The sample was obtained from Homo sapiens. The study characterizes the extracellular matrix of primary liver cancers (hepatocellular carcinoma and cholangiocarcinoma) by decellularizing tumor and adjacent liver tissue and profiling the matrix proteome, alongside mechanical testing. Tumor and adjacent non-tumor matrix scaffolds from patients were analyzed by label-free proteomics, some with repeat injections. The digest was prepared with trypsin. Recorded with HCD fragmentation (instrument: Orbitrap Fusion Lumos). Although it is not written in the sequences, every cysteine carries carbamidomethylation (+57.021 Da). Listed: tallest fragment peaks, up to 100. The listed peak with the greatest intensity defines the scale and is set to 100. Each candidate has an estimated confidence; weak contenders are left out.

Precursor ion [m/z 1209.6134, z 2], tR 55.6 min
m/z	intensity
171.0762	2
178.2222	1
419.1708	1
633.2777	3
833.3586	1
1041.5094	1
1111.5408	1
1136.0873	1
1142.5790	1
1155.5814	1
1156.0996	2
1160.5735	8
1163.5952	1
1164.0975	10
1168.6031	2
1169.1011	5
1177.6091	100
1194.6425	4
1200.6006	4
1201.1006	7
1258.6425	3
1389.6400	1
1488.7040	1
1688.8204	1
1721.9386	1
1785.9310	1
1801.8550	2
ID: M(ox)RDVVLSIVNDLTIAESNCPR - 0.90
PTMs: oxidation on M1
Calculated mass: 2417.2043 Da
Precursor mass error: +3.3 ppm
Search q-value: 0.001
From protein: Collagen alpha-3(VI) chain (COL6A3, P12111)
Location: 2421-2441
Residues whose order the peaks leave open: R2-D3, V4-L6, S7-I8, N10-D11, L12-I14, A15-E16, S17-R21
Fragment annotation:
633.28,y5
833.36,y7
1160.57,y10
1389.64,y12
1488.70,y13
1688.82,y15
1136.09,y20++
419.17,b3
1258.64,b11
1785.93,b16
1194.64,b11-CH4SO
1721.94,b16-CH4SO
1177.61,p-CH4SO++
1200.60,p-H2O++
1201.10,p-NH3++